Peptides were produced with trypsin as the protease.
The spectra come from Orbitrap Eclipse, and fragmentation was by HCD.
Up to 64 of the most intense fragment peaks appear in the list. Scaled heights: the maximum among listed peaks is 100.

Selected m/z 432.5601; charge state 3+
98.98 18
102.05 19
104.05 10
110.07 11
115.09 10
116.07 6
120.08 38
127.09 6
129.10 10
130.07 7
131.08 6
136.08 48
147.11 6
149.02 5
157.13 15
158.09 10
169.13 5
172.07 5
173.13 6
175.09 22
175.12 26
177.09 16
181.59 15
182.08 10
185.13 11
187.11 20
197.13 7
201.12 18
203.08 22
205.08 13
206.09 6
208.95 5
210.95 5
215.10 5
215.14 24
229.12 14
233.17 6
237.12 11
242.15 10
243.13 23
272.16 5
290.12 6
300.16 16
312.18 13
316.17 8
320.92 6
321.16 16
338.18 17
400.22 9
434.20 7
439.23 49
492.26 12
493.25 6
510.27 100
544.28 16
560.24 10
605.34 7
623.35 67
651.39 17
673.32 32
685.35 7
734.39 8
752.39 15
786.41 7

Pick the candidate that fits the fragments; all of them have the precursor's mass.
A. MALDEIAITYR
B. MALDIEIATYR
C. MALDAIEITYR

B
b and y ion matches: 9 for A, 12 for B and 5 for C.

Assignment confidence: 99%
Fragment ions: immonium E = 102.05 | immonium M = 104.05 | immonium Y = 136.08 | int AL-CO = 157.13 | y(1)-NH3 = 158.09 | a(2) = 175.09 | y(1) = 175.12 | int AL = 185.13 | int LD-CO = 201.12 | b(2) = 203.08 | int IE-CO = 215.14 | int LD = 229.12 | int IE = 243.13 | int ALD = 300.16 | y(5)²⁺ = 312.18 | b(3) = 316.17 | y(2)-NH3 = 321.16 | y(2) = 338.18 | y(3) = 439.23 | y(4)-H2O = 492.26 | y(4) = 510.27 | b(5) = 544.28 | y(5)-H2O = 605.34 | y(5) = 623.35 | b(6) = 673.32 | y(6)-H2O = 734.39 | y(6) = 752.39 | b(7) = 786.41